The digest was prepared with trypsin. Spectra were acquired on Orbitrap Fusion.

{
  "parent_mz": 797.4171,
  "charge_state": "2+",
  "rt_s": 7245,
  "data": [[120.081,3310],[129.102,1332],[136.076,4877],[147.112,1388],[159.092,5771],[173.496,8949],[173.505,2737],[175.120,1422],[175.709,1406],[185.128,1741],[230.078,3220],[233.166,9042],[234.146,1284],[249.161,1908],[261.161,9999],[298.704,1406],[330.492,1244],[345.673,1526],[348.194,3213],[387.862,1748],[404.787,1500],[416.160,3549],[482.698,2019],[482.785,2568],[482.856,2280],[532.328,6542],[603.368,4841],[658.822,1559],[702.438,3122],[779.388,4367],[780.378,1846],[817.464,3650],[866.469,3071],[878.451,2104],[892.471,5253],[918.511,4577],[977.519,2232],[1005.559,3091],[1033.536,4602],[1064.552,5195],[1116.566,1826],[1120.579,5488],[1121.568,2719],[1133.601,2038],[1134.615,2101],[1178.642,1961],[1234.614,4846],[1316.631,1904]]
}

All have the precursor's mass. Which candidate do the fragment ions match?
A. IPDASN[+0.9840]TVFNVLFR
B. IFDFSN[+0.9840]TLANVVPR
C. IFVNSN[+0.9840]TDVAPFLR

Final answer: C, IFVNSN[+0.9840]TDVAPFLR.

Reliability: very strong
Explained peaks: 120.081 [imm F], 175.120 [y1+], 233.166 [a2+], 261.161 [b2+], 532.328 [y4+], 603.368 [y5+], 658.822 [y12-NH3++], 702.438 [y6+], 817.464 [y7+], 918.511 [y8+], 1033.536 [y9+], 1120.579 [y10+], 1234.614 [y11+]